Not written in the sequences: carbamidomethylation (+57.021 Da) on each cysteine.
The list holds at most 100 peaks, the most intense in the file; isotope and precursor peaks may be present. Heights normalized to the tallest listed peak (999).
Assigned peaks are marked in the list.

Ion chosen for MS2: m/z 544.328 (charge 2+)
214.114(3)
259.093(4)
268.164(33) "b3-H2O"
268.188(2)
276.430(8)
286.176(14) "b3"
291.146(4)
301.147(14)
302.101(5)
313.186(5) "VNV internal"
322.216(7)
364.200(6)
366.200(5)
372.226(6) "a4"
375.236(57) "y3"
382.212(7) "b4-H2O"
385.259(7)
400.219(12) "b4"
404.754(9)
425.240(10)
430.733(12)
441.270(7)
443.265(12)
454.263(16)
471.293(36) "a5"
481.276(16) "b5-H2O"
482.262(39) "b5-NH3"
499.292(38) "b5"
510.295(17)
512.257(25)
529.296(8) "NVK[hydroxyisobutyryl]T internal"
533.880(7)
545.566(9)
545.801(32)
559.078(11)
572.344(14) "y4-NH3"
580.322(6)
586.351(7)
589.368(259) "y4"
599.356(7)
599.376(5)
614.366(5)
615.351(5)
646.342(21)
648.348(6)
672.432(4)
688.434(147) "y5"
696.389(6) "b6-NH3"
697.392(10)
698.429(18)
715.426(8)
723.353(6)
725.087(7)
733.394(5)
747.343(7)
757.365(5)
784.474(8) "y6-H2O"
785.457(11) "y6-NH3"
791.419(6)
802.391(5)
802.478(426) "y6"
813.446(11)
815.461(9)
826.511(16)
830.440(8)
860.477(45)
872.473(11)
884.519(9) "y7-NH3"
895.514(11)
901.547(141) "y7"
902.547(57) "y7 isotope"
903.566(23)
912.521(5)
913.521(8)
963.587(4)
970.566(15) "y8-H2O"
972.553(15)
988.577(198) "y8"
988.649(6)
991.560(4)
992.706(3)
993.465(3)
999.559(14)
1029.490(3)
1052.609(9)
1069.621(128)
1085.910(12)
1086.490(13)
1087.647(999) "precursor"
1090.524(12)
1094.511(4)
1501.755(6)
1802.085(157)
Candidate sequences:
- VSVNVK[hydroxyisobutyryl]TVR, probable
Modified residues: hydroxyisobutyrylation on K6 | Formula: C47H86N14O15 | Calculated mass: 1086.6397 Da | Bonds covered: 6 of 8 | Protein: Caveolae-associated protein 1 (Cavin1, O54724) | Position in protein: 119-127 | Protein's organism: Mus musculus | Precursor neutral mass: 1086.641 Da | Residues whose order the peaks leave open: T7-R9

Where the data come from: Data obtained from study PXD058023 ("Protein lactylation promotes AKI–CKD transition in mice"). The sample was prepared from Mus musculus. Recorded for this sample: material: kidney. Digestion was done with trypsin. These spectra were measured on timsTOF Pro. The software merged each recognised isotope cluster into one peak at charge 1.